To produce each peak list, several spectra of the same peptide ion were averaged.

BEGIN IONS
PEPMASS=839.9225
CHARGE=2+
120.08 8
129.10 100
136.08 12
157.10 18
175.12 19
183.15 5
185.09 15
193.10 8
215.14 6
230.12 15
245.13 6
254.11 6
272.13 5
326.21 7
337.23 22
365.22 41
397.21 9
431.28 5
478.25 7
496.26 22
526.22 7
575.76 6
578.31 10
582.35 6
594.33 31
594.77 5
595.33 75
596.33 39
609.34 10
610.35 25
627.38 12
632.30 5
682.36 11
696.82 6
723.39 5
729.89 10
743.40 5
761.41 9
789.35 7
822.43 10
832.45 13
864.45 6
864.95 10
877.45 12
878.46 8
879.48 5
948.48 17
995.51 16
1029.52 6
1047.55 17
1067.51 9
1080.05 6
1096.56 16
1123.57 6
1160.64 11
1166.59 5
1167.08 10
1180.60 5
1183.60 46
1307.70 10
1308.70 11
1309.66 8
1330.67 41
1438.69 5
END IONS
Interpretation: GYKFSTYATWWIR, 99%
Chemical formula: C83H111N19O19; Calculated monoisotopic mass: 1677.8304 Da; Matched intensity: 25%; Bond coverage: 8 of 12; Residues whose order the peaks leave open: G1-Y2, T9-I12
Peak annotations: 120.08 -> imm. F, 136.08 -> imm. Y, 175.12 -> y1, 193.10 -> a2, 478.25 -> b4-H2O, 496.26 -> b4, 729.89 -> y11²⁺, 743.40 -> y5-H2O, 761.41 -> y5, 832.45 -> y6, 995.51 -> y7, 1096.56 -> y8, 1183.60 -> y9, 1330.67 -> y10

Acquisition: Source organism: Escherichia coli. Fragmentation: HCD.